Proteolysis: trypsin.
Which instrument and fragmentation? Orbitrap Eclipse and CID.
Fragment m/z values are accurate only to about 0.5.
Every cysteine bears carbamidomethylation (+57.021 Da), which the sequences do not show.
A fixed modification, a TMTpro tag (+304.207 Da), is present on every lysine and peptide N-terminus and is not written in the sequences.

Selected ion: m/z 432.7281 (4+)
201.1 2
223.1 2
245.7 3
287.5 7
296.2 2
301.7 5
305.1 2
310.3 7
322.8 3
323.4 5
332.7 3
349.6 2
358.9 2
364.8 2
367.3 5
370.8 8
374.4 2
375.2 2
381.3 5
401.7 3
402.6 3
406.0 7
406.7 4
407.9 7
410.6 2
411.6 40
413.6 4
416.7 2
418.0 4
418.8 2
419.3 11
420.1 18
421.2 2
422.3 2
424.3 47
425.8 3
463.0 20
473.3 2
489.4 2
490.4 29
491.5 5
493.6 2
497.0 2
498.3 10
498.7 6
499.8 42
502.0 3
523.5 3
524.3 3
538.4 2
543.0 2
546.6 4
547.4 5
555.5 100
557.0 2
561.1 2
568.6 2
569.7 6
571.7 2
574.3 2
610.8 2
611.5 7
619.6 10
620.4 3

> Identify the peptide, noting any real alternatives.
NAENAYHIHQAR
Estimated confidence: 0.98

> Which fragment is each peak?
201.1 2 ?
223.1 2 ?
245.7 3 ?
287.5 7 ?
296.2 2 ?
301.7 5 ?
305.1 2 ?
310.3 7 ?
322.8 3 ?
323.4 5 ?
332.7 3 ?
349.6 2 ?
358.9 2 ?
364.8 2 ?
367.3 5 ?
370.8 8 y9+++
374.4 2 ?
375.2 2 ?
381.3 5 ?
401.7 3 ?
402.6 3 ?
406.0 7 ?
406.7 4 ?
407.9 7 ?
410.6 2 ?
411.6 40 ?
413.6 4 ?
416.7 2 ?
418.0 4 ?
418.8 2 ?
419.3 11 b1
420.1 18 ?
421.2 2 ?
422.3 2 ?
424.3 47 ?
425.8 3 ?
463.0 20 y7++
473.3 2 ?
489.4 2 ?
490.4 29 b2
491.5 5 b2 13C
493.6 2 ?
497.0 2 ?
498.3 10 y8++
498.7 6 ?
499.8 42 ?
502.0 3 ?
523.5 3 ?
524.3 3 ?
538.4 2 ?
543.0 2 ?
546.6 4 ?
547.4 5 ?
555.5 100 y9++
557.0 2 ?
561.1 2 ?
568.6 2 ?
569.7 6 ?
571.7 2 ?
574.3 2 ?
610.8 2 ?
611.5 7 ?
619.6 10 b3
620.4 3 b3 13C